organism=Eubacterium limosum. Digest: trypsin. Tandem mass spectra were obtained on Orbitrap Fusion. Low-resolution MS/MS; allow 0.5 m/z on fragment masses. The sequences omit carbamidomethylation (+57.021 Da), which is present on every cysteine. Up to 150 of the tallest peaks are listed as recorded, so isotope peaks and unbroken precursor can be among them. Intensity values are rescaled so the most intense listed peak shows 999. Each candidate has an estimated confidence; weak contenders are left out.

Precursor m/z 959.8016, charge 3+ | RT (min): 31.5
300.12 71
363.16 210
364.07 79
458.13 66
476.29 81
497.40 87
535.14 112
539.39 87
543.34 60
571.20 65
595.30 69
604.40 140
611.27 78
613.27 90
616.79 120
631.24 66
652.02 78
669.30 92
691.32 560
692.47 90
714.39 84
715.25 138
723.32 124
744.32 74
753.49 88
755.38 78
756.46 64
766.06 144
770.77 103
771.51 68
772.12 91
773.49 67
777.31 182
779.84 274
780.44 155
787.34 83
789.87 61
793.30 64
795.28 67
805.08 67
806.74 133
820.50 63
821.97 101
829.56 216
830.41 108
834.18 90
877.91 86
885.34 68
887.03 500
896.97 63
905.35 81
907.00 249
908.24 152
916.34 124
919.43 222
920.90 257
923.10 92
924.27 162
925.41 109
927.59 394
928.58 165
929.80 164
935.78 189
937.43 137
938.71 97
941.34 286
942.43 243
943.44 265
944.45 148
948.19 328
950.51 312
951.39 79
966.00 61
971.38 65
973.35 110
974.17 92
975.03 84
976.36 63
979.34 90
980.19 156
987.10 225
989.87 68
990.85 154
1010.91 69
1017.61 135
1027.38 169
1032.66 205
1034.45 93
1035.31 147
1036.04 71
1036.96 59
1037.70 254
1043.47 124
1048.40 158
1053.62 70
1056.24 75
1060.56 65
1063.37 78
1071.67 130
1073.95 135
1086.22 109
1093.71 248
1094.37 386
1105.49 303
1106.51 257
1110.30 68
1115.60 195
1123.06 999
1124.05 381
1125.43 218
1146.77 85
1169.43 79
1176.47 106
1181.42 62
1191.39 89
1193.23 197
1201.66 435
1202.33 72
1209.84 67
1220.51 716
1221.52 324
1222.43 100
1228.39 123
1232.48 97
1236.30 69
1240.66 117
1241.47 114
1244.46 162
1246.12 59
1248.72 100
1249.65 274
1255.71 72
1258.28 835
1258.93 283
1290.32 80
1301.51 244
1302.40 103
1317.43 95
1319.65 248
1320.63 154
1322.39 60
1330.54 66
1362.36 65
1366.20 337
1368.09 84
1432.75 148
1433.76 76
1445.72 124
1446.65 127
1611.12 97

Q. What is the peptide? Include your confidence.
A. CM[+15.9949]NLLEKPTEGGVLVDGEDISQISEK
Conf.: 0.99
Not ruled out: none close

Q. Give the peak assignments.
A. [(363.16, "y3"), (458.13, "y4-H2O"), (476.29, "y4"), (535.14, "b4"), (604.40, "y5"), (616.79, "b10++"), (631.24, "b5-NH3"), (691.32, "y6"), (692.47, "y6 iso1"), (723.32, "b13++"), (777.31, "b6"), (779.84, "b14++"), (787.34, "y7-NH3"), (829.56, "b15++"), (887.03, "b16++"), (905.35, "b7"), (919.43, "y8"), (938.71, "y18++"), (980.19, "b18++"), (987.10, "y19++"), (1037.70, "b19++"), (1048.40, "y9"), (1094.37, "b20++"), (1105.49, "y10"), (1106.51, "y10 iso1"), (1115.60, "y21++"), (1201.66, "b22++"), (1220.51, "y11"), (1221.52, "y11 iso1"), (1232.48, "b10"), (1258.28, "b23++"), (1301.51, "b24++ or y12-H2O"), (1319.65, "y12"), (1320.63, "y12 iso1"), (1366.20, "b25++"), (1432.75, "y13"), (1433.76, "y13 iso1"), (1445.72, "b13"), (1446.65, "b13 iso1")]

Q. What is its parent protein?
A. ABC transporter (B2M23_12510, A0AAC9QV92), residues 61 to 86.

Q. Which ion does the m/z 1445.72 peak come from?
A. The ion observed at m/z 1445.72 is b13. It represents the first 13 residues (CMNLLEKPTEGGV), charge 1+.